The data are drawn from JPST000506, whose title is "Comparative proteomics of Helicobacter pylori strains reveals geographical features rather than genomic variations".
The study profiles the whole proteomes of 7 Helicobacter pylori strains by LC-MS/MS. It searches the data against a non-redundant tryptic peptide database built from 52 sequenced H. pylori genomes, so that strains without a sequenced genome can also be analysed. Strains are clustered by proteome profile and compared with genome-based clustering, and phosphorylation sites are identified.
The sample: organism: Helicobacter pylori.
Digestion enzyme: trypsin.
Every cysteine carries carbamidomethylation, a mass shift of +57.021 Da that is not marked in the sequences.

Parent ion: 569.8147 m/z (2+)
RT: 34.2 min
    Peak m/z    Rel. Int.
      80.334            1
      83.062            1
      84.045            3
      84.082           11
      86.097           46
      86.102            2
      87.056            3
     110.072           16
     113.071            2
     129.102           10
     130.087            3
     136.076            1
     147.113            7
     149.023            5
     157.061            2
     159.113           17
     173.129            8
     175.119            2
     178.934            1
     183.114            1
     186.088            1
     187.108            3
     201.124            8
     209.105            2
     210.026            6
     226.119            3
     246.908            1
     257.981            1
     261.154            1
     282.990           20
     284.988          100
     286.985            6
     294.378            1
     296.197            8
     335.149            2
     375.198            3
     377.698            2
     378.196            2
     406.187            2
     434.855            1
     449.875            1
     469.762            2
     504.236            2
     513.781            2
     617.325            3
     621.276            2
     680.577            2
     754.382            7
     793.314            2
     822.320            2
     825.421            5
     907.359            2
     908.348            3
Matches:
#1 LSIAHLENNK - near certain, 99%
Mods: none
Formula: C49H83N15O16
Explained intensity: 42%
Cleavages seen: 8 of 9
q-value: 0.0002
Observed mass: 1137.615 Da
Residues the ladder does not order: L1-S2
Labelled peaks:
  147.113 y1
  261.154 y2
  375.198 y3
  504.236 y4
  617.325 y5
  754.382 y6
  377.698 y6++
  825.421 y7
  469.762 y8++
  201.124 b2
  129.102 y1-H2O
  130.087 y1-NH3
  183.114 b2-H2O
  296.197 b3-H2O
  173.129 a2
  84.045 imm. E-H2O
  84.082 imm. K-NH3
  86.097 imm. L/I
  87.056 imm. N
  110.072 imm. H